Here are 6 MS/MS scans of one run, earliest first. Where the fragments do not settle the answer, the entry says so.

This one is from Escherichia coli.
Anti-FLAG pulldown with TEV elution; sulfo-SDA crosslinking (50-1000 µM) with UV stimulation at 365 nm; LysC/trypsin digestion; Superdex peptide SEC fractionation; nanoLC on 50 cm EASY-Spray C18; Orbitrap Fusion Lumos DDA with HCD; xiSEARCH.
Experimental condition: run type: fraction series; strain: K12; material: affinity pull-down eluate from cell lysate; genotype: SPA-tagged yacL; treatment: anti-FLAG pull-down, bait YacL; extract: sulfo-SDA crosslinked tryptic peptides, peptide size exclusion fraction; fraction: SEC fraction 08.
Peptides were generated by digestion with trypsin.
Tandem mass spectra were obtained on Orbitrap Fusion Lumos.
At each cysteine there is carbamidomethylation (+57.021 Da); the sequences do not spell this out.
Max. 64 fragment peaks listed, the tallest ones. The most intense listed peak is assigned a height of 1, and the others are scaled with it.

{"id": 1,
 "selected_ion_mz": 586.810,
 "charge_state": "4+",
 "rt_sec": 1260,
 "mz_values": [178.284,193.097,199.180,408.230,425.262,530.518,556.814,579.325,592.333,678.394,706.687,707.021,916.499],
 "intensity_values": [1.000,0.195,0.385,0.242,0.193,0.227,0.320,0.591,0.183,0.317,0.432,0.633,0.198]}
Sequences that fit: {"LIHRPGENEDAPVTHVYAVAR": "90%"}
Peak annotations:
m/z 579.325: y5
m/z 678.394: y6
m/z 408.230: y7²⁺
m/z 916.499: y8
m/z 556.814: y10²⁺
m/z 592.333: y11²⁺
m/z 706.687: y19³⁺
m/z 199.180: a2
m/z 707.021: y19³⁺ 13C

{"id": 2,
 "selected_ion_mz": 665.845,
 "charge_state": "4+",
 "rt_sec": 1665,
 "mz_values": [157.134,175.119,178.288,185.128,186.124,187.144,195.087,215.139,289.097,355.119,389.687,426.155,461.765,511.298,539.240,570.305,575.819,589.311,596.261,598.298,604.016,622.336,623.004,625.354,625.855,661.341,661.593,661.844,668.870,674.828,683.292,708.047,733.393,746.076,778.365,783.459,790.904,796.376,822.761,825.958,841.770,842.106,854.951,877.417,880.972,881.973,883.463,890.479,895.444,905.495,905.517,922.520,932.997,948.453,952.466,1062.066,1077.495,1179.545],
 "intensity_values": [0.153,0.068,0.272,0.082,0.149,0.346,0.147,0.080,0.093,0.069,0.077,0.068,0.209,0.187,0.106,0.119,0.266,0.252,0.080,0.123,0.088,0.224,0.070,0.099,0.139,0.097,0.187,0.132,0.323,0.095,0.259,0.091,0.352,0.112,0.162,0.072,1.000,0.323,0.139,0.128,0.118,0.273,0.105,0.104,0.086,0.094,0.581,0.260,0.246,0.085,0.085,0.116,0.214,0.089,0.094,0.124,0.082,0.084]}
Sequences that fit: {"HGCALGSIVGKDESVEVPSVGGRPPR": "99%"}
Peak annotations:
m/z 175.119: y1
m/z 922.520: y9
m/z 461.765: y9²⁺
m/z 511.298: y10²⁺
m/z 575.819: y11²⁺
m/z 625.354: y12²⁺
m/z 668.870: y13²⁺
m/z 733.393: y14²⁺
m/z 790.904: y15²⁺
m/z 854.951: y16²⁺
m/z 570.305: y16³⁺
m/z 883.463: y17²⁺
m/z 589.311: y17³⁺
m/z 932.997: y18²⁺
m/z 622.336: y18³⁺
m/z 708.047: y21³⁺
m/z 822.761: y24³⁺
m/z 841.770: y25³⁺
m/z 195.087: b2
m/z 355.119: b3
m/z 426.155: b4
m/z 539.240: b5
m/z 596.261: b6
m/z 683.292: b7
m/z 796.376: b8
m/z 895.444: b9
m/z 952.466: b10
m/z 598.298: b12²⁺
m/z 905.495: y9-NH3
m/z 778.365: b8-H2O
m/z 389.687: b8-H2O²⁺
m/z 661.341: precursor-H2O⁴⁺
m/z 661.593: precursor-NH3⁴⁺
m/z 157.134: internal AL-CO
m/z 185.128: internal AL
m/z 186.124: internal GK
m/z 289.097: internal GCA
m/z 625.855: y12²⁺ 13C
m/z 661.844: precursor-NH3⁴⁺ 13C
m/z 842.106: y25³⁺ 13C

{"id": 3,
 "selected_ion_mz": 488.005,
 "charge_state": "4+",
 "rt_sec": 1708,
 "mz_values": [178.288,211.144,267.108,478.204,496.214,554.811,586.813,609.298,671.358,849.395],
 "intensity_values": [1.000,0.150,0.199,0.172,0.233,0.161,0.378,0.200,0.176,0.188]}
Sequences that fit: {"EHTQLPAPLLHSTVM(+15.99)MK": "50%", "EHTQLPAPLLHSTVMM(+15.99)K": "40%"}
The doubt is over which residue is modified.
Peak annotations for the leading candidate:
m/z 849.395: y7
m/z 586.813: y10²⁺
m/z 267.108: b2
m/z 496.214: b4
m/z 609.298: b5
m/z 554.811: y10-CH4SO²⁺
m/z 478.204: b4-H2O
m/z 211.144: internal LP

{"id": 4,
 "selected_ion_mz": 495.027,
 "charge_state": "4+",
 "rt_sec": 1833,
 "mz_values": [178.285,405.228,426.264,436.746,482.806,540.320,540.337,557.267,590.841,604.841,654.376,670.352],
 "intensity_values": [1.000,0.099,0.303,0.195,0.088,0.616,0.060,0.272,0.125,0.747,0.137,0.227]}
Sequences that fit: {"RSPDTLFIRMASLWKR": "60%"}
Peak annotations:
m/z 654.376: y10²⁺
m/z 557.267: b5
m/z 670.352: b6

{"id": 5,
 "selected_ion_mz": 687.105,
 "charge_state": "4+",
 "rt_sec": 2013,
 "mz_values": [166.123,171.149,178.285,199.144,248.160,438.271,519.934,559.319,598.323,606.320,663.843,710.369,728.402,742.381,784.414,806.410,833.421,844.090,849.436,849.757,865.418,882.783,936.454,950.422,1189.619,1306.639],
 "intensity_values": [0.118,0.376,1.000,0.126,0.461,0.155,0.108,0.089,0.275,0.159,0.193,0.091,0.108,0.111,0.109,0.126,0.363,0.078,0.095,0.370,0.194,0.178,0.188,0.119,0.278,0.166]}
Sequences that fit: {"VVQEDRFTTIHIQELACVSRDTK": "90%"}
Peak annotations:
m/z 248.160: y2
m/z 606.320: y5
m/z 865.418: y7
m/z 936.454: y8
m/z 1306.639: y11
m/z 710.369: y12²⁺
m/z 849.757: y21³⁺
m/z 882.783: y22³⁺
m/z 199.144: b2
m/z 1189.619: b10
m/z 663.843: b11²⁺
m/z 784.414: b13²⁺
m/z 833.421: b21³⁺
m/z 171.149: a2

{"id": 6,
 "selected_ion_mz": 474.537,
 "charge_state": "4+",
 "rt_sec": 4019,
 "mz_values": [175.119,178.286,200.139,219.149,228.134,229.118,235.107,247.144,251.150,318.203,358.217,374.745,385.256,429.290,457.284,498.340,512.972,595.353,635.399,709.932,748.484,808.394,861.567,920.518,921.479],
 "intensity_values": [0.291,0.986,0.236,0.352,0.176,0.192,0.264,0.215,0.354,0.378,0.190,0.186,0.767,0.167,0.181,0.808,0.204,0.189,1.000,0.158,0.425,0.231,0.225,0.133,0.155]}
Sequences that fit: {"INLHTVQDLLLHLPLR": "99%"}
Peak annotations:
m/z 175.119: y1
m/z 385.256: y3
m/z 498.340: y4
m/z 635.399: y5
m/z 318.203: y5²⁺
m/z 748.484: y6
m/z 374.745: y6²⁺
m/z 861.567: y7
m/z 228.134: b2
m/z 921.479: b8
m/z 200.139: a2
m/z 229.118: internal DL
m/z 251.150: internal LH